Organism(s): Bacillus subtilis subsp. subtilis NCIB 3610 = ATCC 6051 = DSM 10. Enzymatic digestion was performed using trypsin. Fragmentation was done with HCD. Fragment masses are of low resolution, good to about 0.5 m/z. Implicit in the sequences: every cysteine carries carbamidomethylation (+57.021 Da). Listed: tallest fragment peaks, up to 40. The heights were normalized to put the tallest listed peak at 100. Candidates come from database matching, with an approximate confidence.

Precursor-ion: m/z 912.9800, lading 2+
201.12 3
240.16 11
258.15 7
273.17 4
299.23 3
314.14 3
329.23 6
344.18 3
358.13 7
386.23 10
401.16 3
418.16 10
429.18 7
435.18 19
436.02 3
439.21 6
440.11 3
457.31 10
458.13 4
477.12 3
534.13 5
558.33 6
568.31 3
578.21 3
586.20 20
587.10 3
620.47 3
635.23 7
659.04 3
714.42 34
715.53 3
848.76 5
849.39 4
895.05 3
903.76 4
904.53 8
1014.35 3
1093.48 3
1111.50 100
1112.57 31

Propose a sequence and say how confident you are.
KGSLAEKPSYETVPYR - 0.99

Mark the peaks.
435.18 = y3 | 534.13 = y4 | 635.23 = y5 | 1014.35 = y8 | 1111.50 = y9 | 620.47 = y10 2+ | 273.17 = b3 | 386.23 = b4 | 457.31 = b5 | 586.20 = b6 | 714.42 = b7 | 418.16 = y3-NH3 | 1093.48 = y9-H2O | 439.21 = b5-H2O | 568.31 = b6-H2O | 358.13 = a4 | 429.18 = a5 | 558.33 = a6 | 436.02 = y3 isotope | 458.13 = b5 isotope | 587.10 = b6 isotope | 715.53 = b7 isotope | 1112.57 = y9 isotope

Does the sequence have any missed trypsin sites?
Uncut after K1; total 1.

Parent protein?
AB hydrolase superfamily protein YfhM (yfhM, O31581), residues 215 to 230.

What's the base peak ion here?
m/z 1111.50 is due to y9, that is, the last 9 residues (PSYETVPYR), charge 1+.